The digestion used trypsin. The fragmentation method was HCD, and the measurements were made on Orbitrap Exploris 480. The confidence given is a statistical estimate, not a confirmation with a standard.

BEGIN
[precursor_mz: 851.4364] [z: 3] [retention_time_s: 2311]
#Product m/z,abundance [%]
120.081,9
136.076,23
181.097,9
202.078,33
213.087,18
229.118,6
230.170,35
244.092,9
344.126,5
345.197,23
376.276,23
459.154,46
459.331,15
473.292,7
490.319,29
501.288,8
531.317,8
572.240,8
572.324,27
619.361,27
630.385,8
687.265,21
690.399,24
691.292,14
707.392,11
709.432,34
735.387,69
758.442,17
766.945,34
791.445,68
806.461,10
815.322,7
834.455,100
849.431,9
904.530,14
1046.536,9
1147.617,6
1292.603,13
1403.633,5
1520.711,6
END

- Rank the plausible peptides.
  [+229.1629]-N[+0.9840]GVAYVPDMDLDQITAENK[+229.1629]
Chance of being right: 99%

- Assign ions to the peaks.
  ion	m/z
b6	834.455
b5	735.387
y5	791.445
internal PDMD	459.154
intact tag	230.170
y2	490.319
y3	619.361
b4	572.324
y4	690.399
y1	376.276
b1	345.197
Imm-Y	136.076
internal PDMDLD	687.265
internal PD	213.087
y6	904.530
b10	1292.603
a5	707.392
a6	806.461
internal DQ	244.092
b8	1046.536
internal PDMDL	572.240
b3	501.288
a3	473.292
internal DL	229.118
b12	1520.711
y8	1147.617
internal PDM	344.126

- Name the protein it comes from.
  Aminopeptidase (EU348_10080, A0A411DMC9, Chryseobacterium indologenes), residues 281 to 299.

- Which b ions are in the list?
  b1, b3, b4, b5, b6, b8, b10 and b12.